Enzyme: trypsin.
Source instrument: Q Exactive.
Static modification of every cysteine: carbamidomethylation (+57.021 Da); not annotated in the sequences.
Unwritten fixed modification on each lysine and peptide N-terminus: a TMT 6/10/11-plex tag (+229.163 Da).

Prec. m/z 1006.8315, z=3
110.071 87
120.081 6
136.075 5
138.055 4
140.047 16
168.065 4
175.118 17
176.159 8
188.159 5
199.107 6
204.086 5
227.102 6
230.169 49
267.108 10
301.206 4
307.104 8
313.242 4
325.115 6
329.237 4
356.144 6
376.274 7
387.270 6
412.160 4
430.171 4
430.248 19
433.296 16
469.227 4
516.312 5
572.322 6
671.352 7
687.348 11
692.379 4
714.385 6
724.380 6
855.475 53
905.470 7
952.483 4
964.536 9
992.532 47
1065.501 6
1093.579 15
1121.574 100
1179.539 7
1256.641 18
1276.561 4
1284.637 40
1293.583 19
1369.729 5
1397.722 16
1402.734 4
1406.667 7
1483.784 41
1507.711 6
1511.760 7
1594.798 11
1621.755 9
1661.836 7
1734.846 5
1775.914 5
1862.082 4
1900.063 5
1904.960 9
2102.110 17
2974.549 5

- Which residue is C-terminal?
  Arginine (R)

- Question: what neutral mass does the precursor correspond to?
  3017.473 Da, i.e. (m/z − 1.00728) × 3.

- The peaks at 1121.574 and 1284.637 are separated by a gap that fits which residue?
  The gap is 163.063, which matches tyrosine (Y), residue mass 163.063.

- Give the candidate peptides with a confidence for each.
  AEPGSALHEYINTINNCYPEEIVR - 99%

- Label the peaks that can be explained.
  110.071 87 immonium H
120.081 6 none
136.075 5 immonium Y
138.055 4 none
140.047 16 none
168.065 4 none
175.118 17 y1
176.159 8 none
188.159 5 none
199.107 6 int. EP-28
204.086 5 none
227.102 6 int. EP
230.169 49 whole tag
267.108 10 int. HE
301.206 4 b1
307.104 8 none
313.242 4 none
325.115 6 none
329.237 4 none
356.144 6 int. PEE
376.274 7 none
387.270 6 y3
412.160 4 int. HEY-18
430.171 4 int. HEY
430.248 19 b2
433.296 16 none
469.227 4 int. PEEI
516.312 5 y4
572.322 6 none
671.352 7 b5
687.348 11 none
692.379 4 none
714.385 6 none
724.380 6 b6-18
855.475 53 b7
905.470 7 y7
952.483 4 none
964.536 9 a8
992.532 47 b8
1065.501 6 y8
1093.579 15 a9
1121.574 100 b9
1179.539 7 y9
1256.641 18 a10
1276.561 4 y10-17
1284.637 40 b10
1293.583 19 y10
1369.729 5 a11
1397.722 16 b11
1402.734 4 none
1406.667 7 y11
1483.784 41 none
1507.711 6 y12
1511.760 7 b12
1594.798 11 b13-18
1621.755 9 y13
1661.836 7 none
1734.846 5 y14
1775.914 5 none
1862.082 4 none
1900.063 5 none
1904.960 9 none
2102.110 17 none
2974.549 5 none

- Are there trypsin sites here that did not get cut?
  None.